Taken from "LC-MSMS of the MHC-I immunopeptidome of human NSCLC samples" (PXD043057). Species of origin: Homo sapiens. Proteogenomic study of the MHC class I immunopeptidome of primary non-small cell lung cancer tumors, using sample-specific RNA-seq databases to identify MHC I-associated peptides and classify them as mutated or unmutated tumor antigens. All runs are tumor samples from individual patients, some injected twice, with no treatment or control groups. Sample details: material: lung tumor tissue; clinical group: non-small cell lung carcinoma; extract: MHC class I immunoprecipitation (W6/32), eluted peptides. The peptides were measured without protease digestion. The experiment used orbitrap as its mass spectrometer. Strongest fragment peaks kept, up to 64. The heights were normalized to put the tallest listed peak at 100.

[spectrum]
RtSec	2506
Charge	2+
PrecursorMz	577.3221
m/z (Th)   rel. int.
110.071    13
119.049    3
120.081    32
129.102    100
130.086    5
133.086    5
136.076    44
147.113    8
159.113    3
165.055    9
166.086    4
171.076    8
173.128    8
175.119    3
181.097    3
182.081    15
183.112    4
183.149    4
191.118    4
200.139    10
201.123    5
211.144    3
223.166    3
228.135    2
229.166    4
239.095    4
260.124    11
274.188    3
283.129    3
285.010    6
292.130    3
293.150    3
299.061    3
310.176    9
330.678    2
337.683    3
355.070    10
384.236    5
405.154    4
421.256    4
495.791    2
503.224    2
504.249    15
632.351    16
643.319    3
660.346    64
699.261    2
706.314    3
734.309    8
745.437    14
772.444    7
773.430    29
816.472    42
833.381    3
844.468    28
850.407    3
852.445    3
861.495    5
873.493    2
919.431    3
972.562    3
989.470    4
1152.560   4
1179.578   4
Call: VQRFEIAKY (near certain)
Modified residues: none
Elemental formula: C54H84N14O14
Precursor mass error: +0.4 ppm
Bonds covered: 6 of 8
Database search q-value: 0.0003
Observed mass: 1152.630 Da
Residues whose order the peaks leave open: V1-Q2, F4-E5
Ions assigned: 120.081: Imm-F | 136.076: Imm-Y | 182.081: y1+ | 200.139: a2+ | 228.135: b2+ | 293.150: y2-NH3+ | 310.176: y2+ | 330.678: b5++ | 384.236: b3+ | 632.351: a5+ | 643.319: b5-NH3+ | 660.346: b5+ | 745.437: a6+ | 773.430: b6+ | 816.472: a7+ | 844.468: b7+ | 972.562: b8+